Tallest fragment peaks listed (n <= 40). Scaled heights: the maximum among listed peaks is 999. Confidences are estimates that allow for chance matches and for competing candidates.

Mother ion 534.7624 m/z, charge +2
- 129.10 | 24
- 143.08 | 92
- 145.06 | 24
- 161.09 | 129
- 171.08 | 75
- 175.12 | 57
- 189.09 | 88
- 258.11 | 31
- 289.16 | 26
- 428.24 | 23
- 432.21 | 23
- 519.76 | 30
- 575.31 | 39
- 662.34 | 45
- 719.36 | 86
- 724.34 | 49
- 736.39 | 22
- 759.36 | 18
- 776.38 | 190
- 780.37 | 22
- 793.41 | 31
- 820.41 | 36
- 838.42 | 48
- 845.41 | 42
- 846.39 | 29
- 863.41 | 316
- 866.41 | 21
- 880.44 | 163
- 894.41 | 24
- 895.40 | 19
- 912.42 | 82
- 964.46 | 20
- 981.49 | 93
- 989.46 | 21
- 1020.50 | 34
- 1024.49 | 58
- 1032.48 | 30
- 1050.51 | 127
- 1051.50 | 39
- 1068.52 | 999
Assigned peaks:
175.12 → y1 +R
289.16 → y2 +N
736.39 → y6
793.41 → y7 +G
880.44 → y8 +S
981.49 → y9 +T
189.09 → b2 +ST
780.37 → b8
894.41 → b9 +N
428.24 → y3-NH3
575.31 → y4-NH3
662.34 → y5-NH3
719.36 → y6-NH3
776.38 → y7-NH3
863.41 → y8-NH3
432.21 → y8-NH3++
964.46 → y9-NH3
171.08 → b2-H2O
258.11 → b3-H2O
161.09 → a2
866.41 → a9
1068.52 → precursor
145.06 → int. SG
Best candidate: STSGGSFRNR 99%
Calculated monoisotopic mass: 1067.5108 Da | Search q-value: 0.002 | Observed mass: 1067.510 Da | Order not fixed by the main ion series: G5-R8

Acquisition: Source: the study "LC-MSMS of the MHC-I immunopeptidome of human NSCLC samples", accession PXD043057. The material is from Homo sapiens. Conditions of this sample: material: lung tumor tissue; clinical group: non-small cell lung carcinoma; extract: MHC class I immunoprecipitation (W6/32), eluted peptides. Undigested sample; no protease applied. The mass spectrometer was orbitrap.